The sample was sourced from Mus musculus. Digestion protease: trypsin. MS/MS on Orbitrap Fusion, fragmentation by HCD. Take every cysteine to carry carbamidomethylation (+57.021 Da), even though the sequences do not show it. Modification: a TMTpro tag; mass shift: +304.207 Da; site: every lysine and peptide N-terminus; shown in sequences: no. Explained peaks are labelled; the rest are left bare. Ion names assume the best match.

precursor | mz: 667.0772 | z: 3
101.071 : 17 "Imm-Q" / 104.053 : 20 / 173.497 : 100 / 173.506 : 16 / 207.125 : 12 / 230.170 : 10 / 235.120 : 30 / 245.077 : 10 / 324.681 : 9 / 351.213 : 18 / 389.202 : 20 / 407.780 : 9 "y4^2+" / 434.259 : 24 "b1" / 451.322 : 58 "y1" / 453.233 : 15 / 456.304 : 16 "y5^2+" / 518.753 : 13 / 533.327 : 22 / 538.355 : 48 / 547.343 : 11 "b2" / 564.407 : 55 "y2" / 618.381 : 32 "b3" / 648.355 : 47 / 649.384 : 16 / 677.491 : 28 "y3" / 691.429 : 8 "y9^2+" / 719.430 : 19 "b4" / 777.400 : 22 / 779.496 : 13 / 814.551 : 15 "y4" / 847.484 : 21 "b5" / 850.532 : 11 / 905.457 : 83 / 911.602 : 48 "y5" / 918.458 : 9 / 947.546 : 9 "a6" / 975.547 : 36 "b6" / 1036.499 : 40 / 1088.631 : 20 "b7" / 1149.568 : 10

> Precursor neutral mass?
1998.210 Da, obtained as 3 × (m/z − 1.00728).

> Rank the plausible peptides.
ELATQQLPHLLK 0.99
Likely also present: EVDEQMLAIQSK (3+), giving 533.33 b2, 538.36 y2, 648.36 b3, 777.40 b4, 779.50 y4, 850.53 y5, 905.46 b5, 1036.50 b6